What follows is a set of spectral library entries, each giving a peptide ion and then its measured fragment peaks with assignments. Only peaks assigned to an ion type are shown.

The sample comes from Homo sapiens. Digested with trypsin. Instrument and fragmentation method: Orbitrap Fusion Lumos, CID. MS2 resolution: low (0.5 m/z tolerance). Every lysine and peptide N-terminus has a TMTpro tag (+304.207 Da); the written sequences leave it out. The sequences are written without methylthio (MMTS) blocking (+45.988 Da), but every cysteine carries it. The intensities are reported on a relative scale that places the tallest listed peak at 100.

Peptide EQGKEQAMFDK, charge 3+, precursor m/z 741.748
451.25 | 42 [y1]
452.27 | 9 [y1 iso1]
526.49 | 14 [b4 2+]
562.30 | 5 [b2]
566.24 | 16 [y2]
567.06 | 6 [y2 iso1]
590.78 | 14 [b5 2+]
655.06 | 23 [b6 2+]
690.42 | 52 [b7 2+]
713.39 | 30 [y3]
735.63 | 19 [prec-H2O 3+]
755.76 | 15 [b8 2+]
829.38 | 22 [b9 2+]
831.40 | 8 [y9 2+]
844.38 | 23 [y4]
886.94 | 100 [b10 2+]
895.65 | 21 [y10 2+]
915.38 | 16 [y5]
1043.48 | 11 [y6]
Confidence in the match: 99%

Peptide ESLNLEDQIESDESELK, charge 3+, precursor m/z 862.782
434.27 | 13 [b1 or y1-NH3]
451.31 | 100 [y1]
452.23 | 10 [y1 iso1]
564.37 | 83 [y2]
565.35 | 9 [y2 iso1]
634.28 | 11 [b3]
674.02 | 43 [b9 2+]
675.35 | 7 [y3-H2O]
677.40 | 9 [y9 2+]
693.47 | 26 [y3]
694.51 | 7 [y3 iso1]
729.42 | 9 [b10-H2O 2+]
738.48 | 17 [b10 2+]
748.33 | 15 [b4]
780.42 | 23 [y4]
833.43 | 16 [a5]
839.65 | 20 [b12 2+]
894.92 | 10 [b13-H2O 2+]
903.85 | 43 [b13 2+]
909.58 | 9 [y5]
938.57 | 14 [b14-H2O 2+]
990.49 | 26 [b6]
991.37 | 7 [b6 iso1]
1003.07 | 46 [b15-H2O 2+]
1012.05 | 25 [b15 2+]
1024.46 | 8 [y6]
1059.60 | 10 [b16-H2O 2+]
1068.65 | 60 [b16 2+]
1105.57 | 10 [b7]
1111.55 | 6 [y7]
1233.60 | 16 [b8]
1234.58 | 6 [b8 iso1]
1240.64 | 10 [y8]
1346.62 | 33 [b9]
1347.57 | 12 [b9 iso1]
1475.68 | 19 [b10]
1476.62 | 7 [b10 iso1]
Confidence in the match: 99%

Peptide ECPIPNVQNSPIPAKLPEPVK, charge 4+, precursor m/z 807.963
437.51 | 25 [y5 2+]
451.32 | 21 [y1]
452.22 | 7 [y1 iso1]
599.99 | 28 [y11 3+]
647.42 | 23 [y3]
648.48 | 12 [y3 iso1]
717.12 | 85 [b10 2+]
742.68 | 10 [y15 3+]
759.50 | 9 [y4-NH3]
775.35 | 7 [b4-H2O]
776.46 | 8 [y4]
780.56 | 16 [y16 3+]
793.61 | 75 [b4]
850.69 | 10 [y10 2+ or y18 3+]
856.59 | 6 [y5-NH3]
873.51 | 43 [y5]
874.45 | 20 [y5 iso1]
899.28 | 100 [y11 2+]
942.84 | 14 [y12 2+]
999.90 | 10 [y13 2+]
1103.59 | 12 [b7]
1104.53 | 6 [b7 iso1]
1178.95 | 34 [b16 2+]
1291.93 | 7 [b18 2+]
1432.78 | 6 [b10]
1433.63 | 6 [b10 iso1]
Confidence in the match: 99%